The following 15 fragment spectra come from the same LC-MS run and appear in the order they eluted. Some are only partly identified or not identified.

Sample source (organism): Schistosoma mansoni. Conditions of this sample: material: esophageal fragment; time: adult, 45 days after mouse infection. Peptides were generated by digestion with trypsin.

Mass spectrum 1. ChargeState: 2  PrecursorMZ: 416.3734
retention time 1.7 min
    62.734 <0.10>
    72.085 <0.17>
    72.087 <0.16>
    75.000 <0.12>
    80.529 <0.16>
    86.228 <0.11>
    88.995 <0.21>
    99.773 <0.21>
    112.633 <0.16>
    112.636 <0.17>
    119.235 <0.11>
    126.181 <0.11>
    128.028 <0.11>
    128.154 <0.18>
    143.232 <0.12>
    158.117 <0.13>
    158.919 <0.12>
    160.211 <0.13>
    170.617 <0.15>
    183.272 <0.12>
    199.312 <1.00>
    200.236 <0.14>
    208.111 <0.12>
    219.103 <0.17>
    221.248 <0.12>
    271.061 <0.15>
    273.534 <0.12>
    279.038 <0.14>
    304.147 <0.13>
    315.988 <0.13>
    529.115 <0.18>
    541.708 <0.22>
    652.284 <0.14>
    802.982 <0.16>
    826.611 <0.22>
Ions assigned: no assignments
Possible peptides: not identified

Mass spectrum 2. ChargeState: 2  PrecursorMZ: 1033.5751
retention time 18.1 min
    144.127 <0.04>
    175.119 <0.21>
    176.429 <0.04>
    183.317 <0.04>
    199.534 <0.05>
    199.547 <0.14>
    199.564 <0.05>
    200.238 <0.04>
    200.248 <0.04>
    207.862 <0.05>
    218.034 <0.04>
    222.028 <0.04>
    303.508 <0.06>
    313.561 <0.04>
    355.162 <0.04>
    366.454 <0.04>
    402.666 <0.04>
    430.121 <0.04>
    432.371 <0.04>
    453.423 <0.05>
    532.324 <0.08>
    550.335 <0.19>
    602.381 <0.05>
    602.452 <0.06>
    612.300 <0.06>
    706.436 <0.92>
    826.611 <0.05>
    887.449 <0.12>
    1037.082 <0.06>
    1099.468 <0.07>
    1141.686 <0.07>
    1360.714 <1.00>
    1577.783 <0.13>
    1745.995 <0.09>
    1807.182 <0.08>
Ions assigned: no assignments
Possible peptides: no reliable match

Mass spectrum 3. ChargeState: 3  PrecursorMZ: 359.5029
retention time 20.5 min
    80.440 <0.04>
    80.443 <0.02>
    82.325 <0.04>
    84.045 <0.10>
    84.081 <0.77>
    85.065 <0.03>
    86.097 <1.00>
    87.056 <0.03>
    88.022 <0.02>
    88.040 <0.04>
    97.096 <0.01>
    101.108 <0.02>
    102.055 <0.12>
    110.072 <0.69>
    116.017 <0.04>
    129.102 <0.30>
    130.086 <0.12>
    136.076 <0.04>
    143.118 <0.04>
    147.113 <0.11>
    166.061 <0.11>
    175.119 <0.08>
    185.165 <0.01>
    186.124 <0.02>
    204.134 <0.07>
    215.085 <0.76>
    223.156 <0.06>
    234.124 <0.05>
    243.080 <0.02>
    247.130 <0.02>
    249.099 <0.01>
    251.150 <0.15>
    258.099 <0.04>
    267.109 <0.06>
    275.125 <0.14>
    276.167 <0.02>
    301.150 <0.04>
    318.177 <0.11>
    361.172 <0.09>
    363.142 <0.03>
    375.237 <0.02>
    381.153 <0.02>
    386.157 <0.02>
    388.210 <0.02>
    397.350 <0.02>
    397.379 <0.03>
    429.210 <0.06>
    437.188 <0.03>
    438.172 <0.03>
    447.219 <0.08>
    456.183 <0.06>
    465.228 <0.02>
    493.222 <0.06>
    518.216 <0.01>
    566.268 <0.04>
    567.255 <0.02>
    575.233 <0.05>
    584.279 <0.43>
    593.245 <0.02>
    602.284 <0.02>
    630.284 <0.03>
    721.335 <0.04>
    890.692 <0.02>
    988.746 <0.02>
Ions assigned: no assignments
Possible peptides: not identified

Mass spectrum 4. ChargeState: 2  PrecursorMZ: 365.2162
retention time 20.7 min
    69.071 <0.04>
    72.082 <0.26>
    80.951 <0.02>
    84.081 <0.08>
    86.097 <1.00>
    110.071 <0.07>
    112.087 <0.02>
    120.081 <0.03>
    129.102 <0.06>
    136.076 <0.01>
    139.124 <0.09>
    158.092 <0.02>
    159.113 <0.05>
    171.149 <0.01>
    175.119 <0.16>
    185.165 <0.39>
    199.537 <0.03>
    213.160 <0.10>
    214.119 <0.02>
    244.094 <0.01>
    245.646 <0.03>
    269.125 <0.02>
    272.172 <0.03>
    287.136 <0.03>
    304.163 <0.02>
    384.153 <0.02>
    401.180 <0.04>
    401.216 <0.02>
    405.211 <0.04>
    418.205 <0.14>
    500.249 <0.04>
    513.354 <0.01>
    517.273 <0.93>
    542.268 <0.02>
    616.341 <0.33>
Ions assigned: 175.119 = y1; 418.205 = y4; 517.273 = y5; 616.341 = y6; 213.160 = b2; 158.092 = y1-NH3; 401.180 = y4-NH3; 500.249 = y5-NH3; 185.165 = a2; 244.094 = internal GDA; 72.082 = V immonium; 86.097 = L/I immonium; 112.087 = R-NH3 immonium
Possible peptides:
1) LVVGDAR | favoured, 75%

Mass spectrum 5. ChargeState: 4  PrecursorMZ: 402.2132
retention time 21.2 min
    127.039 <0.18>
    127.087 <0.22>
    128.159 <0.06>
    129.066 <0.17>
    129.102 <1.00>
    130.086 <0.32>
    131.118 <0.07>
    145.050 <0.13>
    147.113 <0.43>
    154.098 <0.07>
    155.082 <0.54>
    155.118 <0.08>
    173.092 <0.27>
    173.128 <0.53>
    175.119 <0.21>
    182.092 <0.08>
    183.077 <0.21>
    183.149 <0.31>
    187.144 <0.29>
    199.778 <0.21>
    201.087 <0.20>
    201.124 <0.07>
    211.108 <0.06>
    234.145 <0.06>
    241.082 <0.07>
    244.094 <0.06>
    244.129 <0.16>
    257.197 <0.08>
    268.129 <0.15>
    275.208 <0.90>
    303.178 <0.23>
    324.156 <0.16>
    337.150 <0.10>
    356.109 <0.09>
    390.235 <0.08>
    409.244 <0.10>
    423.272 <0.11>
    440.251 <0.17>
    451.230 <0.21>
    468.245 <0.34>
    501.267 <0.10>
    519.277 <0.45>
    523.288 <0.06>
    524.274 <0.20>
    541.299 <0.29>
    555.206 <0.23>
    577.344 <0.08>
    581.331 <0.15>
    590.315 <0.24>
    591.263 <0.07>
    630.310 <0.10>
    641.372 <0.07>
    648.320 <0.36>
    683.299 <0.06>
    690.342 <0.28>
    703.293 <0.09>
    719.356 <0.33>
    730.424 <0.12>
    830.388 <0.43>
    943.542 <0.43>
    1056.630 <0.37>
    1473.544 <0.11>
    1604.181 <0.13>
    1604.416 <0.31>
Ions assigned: no assignments
Possible peptides: none found

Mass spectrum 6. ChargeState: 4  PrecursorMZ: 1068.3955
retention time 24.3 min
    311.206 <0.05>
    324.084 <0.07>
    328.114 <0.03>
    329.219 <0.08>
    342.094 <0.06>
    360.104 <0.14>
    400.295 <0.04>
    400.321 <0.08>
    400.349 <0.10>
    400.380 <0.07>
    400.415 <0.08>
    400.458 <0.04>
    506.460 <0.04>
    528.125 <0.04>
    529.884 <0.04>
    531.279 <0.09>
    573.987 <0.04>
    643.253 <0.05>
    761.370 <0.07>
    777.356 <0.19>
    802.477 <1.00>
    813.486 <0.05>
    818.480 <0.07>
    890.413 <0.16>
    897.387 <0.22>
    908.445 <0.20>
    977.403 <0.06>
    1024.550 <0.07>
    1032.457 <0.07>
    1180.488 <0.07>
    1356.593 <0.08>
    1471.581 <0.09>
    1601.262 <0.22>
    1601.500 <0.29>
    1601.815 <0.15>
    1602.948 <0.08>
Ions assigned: no assignments
Possible peptides: unidentified

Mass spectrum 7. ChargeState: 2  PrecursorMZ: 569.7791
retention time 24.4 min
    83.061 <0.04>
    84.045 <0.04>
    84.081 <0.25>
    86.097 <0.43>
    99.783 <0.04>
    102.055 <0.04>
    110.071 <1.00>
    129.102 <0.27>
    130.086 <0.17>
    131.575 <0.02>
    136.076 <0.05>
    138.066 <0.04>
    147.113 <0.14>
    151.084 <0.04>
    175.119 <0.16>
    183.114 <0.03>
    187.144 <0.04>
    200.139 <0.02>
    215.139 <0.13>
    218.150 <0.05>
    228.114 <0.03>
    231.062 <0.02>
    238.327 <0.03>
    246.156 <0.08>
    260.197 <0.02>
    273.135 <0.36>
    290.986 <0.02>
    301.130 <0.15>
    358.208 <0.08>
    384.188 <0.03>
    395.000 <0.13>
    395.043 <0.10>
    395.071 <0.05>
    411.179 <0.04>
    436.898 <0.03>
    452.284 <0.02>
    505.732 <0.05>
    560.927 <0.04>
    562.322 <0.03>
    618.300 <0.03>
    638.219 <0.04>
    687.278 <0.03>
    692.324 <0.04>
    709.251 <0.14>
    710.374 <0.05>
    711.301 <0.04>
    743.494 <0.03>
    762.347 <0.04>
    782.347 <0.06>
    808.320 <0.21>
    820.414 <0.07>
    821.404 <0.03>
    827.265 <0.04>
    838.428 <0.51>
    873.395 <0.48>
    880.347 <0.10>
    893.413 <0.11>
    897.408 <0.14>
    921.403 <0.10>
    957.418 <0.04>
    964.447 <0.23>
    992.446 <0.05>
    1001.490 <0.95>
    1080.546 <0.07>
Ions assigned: 147.113 = y1; 838.428 = y7; 1001.490 = y8; 301.130 = b2; 992.446 = b8; 129.102 = y1-H2O; 130.086 = y1-NH3; 820.414 = y7-H2O; 821.404 = y7-NH3; 273.135 = a2; 964.447 = a8; 84.045 = E-H2O immonium; 84.081 = K-NH3 immonium; 102.055 = E immonium; 110.071 = H immonium; 136.076 = Y immonium
Possible peptides:
1) HYVDEGYKK | outside chance, 25%

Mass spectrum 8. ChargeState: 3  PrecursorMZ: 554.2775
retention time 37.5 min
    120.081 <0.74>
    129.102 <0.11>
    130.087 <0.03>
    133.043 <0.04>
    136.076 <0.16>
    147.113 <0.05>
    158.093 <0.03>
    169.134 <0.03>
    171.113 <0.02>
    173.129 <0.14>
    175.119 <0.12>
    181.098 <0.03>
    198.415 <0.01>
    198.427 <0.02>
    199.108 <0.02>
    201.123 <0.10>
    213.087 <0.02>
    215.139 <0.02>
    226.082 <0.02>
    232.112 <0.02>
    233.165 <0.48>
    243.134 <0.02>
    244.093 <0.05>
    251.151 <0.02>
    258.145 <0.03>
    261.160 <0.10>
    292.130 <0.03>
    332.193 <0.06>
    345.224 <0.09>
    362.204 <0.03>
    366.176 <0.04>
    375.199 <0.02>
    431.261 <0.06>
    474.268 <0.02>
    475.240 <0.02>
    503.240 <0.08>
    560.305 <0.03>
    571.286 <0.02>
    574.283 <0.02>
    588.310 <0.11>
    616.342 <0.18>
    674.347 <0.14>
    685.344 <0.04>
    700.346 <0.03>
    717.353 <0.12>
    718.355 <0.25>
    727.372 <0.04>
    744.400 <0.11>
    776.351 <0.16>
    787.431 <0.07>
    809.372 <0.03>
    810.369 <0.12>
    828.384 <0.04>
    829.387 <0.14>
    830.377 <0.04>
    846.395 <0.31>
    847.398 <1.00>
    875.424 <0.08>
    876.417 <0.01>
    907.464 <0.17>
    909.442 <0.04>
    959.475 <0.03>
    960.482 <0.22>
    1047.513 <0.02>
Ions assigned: no assignments
Possible peptides: unassigned

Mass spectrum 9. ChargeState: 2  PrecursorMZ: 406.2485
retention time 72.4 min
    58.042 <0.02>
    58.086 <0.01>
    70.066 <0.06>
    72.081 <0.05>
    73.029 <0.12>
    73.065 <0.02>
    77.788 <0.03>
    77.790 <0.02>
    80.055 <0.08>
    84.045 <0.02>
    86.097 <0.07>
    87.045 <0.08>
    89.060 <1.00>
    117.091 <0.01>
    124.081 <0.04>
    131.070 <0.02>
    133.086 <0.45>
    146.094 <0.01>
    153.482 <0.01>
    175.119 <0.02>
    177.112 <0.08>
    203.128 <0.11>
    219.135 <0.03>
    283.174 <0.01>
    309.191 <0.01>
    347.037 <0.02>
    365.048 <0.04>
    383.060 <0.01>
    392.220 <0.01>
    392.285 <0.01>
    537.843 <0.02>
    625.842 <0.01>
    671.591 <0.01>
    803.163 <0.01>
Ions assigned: no assignments
Possible peptides: unidentified

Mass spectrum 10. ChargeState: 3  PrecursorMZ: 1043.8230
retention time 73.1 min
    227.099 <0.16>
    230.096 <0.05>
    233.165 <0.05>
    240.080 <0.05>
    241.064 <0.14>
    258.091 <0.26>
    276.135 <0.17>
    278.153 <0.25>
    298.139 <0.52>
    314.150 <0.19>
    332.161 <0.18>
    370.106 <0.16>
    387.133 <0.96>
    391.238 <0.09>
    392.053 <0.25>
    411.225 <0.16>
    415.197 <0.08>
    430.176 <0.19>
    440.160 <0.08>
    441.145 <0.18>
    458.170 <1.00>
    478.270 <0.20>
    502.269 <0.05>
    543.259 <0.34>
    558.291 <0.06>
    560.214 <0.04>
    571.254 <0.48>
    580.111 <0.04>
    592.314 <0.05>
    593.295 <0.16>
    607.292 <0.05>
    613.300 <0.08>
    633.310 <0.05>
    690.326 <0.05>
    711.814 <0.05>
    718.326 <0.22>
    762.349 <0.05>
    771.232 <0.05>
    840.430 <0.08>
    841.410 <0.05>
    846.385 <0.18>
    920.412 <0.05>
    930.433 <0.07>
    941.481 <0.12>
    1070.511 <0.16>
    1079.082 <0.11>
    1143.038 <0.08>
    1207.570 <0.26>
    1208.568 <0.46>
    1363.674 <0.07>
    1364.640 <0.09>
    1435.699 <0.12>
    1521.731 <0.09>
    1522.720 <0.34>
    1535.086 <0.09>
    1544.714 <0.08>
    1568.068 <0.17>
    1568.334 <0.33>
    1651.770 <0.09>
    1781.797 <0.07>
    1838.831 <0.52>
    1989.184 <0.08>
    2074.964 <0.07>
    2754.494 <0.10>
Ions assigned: no assignments
Possible peptides: not identified

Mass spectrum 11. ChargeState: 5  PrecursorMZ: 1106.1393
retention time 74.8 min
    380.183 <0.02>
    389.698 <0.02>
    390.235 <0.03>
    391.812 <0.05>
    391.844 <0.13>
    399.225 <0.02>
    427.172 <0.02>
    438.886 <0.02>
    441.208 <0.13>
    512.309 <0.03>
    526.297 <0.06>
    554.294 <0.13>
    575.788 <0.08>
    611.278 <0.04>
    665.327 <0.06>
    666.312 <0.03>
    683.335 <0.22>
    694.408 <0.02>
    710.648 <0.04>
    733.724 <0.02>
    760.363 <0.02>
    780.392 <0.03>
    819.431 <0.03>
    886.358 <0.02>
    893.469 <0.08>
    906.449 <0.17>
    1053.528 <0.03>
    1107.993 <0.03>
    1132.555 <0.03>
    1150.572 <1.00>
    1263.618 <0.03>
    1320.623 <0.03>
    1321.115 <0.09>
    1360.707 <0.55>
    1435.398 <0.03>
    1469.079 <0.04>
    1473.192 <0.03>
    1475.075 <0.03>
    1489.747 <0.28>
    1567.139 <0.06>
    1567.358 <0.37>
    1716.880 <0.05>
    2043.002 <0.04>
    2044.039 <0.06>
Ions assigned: no assignments
Possible peptides: no peptide assigned

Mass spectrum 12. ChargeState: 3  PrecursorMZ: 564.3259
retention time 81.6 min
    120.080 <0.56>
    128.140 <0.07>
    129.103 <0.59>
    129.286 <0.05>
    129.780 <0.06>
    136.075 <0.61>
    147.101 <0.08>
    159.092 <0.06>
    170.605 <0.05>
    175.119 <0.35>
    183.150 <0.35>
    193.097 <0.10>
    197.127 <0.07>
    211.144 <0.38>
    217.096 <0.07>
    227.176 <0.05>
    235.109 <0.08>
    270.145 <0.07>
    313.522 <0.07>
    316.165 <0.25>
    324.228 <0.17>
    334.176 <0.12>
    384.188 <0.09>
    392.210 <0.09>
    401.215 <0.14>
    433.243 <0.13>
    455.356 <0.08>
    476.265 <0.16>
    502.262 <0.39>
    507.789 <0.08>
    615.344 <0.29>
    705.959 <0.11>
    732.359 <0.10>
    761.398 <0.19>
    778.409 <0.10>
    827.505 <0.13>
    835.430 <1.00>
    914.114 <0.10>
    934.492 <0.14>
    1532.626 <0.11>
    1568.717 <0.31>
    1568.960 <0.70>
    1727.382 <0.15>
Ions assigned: no assignments
Possible peptides: unassigned

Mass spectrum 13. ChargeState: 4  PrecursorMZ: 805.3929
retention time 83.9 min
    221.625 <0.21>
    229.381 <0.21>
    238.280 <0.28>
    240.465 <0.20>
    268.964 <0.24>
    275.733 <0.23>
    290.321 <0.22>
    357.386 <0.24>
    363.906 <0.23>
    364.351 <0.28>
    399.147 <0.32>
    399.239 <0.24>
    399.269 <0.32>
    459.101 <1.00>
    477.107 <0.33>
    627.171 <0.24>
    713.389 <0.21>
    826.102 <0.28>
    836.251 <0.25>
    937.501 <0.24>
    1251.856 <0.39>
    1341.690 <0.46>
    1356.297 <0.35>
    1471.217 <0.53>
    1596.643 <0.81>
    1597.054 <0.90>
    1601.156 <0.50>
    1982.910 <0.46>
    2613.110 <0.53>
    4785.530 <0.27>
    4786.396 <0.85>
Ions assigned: no assignments
Possible peptides: none found

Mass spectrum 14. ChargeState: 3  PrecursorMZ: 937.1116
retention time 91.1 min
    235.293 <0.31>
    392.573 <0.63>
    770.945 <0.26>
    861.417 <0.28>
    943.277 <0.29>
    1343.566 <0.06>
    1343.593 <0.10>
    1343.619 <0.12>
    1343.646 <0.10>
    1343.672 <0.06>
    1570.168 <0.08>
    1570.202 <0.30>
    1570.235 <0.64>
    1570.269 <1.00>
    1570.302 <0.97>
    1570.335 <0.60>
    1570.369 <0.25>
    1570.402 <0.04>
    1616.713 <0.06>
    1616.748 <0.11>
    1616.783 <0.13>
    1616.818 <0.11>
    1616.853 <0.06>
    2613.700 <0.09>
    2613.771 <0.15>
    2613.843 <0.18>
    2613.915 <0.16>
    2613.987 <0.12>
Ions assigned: no assignments
Possible peptides: no reliable match

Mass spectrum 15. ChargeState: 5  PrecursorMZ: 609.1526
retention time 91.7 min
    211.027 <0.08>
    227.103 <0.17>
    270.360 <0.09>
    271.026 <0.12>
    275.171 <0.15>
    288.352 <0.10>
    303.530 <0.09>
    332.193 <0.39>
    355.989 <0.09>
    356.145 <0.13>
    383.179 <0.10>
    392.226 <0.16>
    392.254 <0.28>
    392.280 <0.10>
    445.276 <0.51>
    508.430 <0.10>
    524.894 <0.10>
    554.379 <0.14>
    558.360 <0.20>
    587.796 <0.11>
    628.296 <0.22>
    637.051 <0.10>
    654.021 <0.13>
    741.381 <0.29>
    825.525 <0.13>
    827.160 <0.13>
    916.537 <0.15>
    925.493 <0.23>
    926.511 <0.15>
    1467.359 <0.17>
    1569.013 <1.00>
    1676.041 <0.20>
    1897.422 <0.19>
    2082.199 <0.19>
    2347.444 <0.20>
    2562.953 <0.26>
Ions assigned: no assignments
Possible peptides: no confident match